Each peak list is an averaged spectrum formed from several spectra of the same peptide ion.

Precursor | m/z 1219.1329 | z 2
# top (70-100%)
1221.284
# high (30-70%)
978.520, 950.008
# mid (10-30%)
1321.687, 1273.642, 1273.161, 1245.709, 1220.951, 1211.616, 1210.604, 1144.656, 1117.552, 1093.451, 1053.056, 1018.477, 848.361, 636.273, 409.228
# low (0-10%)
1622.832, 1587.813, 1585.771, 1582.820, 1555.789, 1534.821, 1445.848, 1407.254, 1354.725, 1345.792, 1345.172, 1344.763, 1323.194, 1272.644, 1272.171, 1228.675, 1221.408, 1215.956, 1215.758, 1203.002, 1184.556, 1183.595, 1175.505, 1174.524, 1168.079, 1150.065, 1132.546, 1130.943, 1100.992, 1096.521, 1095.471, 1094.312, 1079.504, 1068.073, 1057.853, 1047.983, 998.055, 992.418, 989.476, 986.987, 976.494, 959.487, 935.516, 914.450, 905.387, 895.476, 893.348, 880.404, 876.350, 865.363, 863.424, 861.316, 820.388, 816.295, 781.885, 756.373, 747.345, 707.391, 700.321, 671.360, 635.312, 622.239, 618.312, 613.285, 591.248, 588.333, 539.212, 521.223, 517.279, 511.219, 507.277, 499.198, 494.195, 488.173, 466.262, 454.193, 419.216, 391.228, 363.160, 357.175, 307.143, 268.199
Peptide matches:
- GNYFGPPC(+57.02)VTVTPLQVLQGYVK - 0.99
Modified residues: carbamidomethylation on C8
Elemental formula: C113H173N27O31S
Intensity explained: 29%
Backbone bonds with an ion: 11 of 21
Order not fixed by the main ion series: G1-F4, P7-C8, P13-V16, L17-Q18, Y20-K22
Matched peaks: 409.228 y_3 +YVK | 466.262 y_4 +G | 707.391 y_6 +LQ | 1144.656 y_10 | 1245.709 y_11 +T | 1344.763 y_12 +V | 1445.848 y_13 +T | 950.008 y_17++ | 978.520 y_18++ +G | 539.212 b_5 | 636.273 b_6 +P | 893.348 b_8 +PC(+57.02) | 992.418 b_9 +V | 1093.451 b_10 +T | 391.228 y_3-H2O | 1228.675 y_11-NH3 | 521.223 b_5-H2O | 876.350 b_8-NH3 | 1174.524 b_11-H2O | 1175.505 b_11-NH3 | 307.143 a_3 | 511.219 a_5 | 865.363 a_8 | 1210.604 prec-NH3++

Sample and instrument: Species sampled: Zea mays. Fragmentation method: CID.